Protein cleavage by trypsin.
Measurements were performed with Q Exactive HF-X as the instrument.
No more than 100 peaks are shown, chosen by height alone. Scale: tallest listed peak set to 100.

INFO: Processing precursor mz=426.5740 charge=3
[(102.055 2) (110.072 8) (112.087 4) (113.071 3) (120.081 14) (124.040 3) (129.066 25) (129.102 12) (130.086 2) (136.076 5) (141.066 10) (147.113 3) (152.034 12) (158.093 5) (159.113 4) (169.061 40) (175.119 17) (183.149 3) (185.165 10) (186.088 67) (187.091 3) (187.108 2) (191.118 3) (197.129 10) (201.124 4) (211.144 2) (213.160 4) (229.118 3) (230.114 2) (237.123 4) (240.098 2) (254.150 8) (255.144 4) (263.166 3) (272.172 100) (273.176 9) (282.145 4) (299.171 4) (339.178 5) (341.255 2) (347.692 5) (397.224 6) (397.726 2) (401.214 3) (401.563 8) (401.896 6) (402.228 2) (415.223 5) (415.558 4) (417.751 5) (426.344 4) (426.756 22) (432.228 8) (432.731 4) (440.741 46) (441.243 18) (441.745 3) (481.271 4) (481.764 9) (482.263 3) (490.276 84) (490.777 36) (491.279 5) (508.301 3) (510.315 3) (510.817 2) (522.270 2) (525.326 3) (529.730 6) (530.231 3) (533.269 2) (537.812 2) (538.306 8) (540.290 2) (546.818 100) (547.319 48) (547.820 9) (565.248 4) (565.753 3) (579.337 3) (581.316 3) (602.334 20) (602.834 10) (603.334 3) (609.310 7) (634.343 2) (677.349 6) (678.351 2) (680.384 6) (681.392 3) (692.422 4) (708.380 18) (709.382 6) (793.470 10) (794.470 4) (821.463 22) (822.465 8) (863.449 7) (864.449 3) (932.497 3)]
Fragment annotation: 175.119 y(1); 272.172 y(2); 401.214 y(3); 347.692 y(5)++; 397.224 y(6)++; 440.741 y(7)++; 490.276 y(8)++; 546.818 y(9)++; 186.088 b(2); 299.171 b(3); 255.144 y(2)-NH3; 540.290 y(4)-NH3; 677.349 y(5)-NH3; 339.178 y(5)-NH3++; 863.449 y(7)-NH3; 432.228 y(7)-NH3++; 481.271 y(8)-H2O++; 481.764 y(8)-NH3++; 537.812 y(9)-H2O++; 538.306 y(9)-NH3++; 602.334 y(10)-NH3++; 169.061 b(2)-NH3; 282.145 b(3)-NH3; 158.093 a(2); 159.113 internal-VS-CO; 185.165 internal-IV-CO; 187.108 internal-VS; 213.160 internal-IV; 102.055 E immonium; 110.072 H immonium; 112.087 R-NH3 immonium; 187.091 b(2) isotope; 273.176 y(2) isotope; 397.726 y(6)++ isotope; 432.731 y(7)-NH3++ isotope; 441.243 y(7)++ isotope; 441.745 y(7)++ 2nd isotope; 482.263 y(8)-NH3++ isotope; 490.777 y(8)++ isotope; 491.279 y(8)++ 2nd isotope; 547.319 y(9)++ isotope; 547.820 y(9)++ 2nd isotope; 602.834 y(10)-NH3++ isotope; 603.334 y(10)-NH3++ 2nd isotope; 678.351 y(5)-NH3 isotope; 864.449 y(7)-NH3 isotope
Plausible peptides: {"GQIVSVHREPR": "99%"}
Mods: none | Formula: C54H92N20O16 | Calculated mass: 1276.7000 Da | Error: +0.1 ppm | Intensity explained: 70% | Bonds covered: 8 of 10 | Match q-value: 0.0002 | Observed mass: 1276.700 Da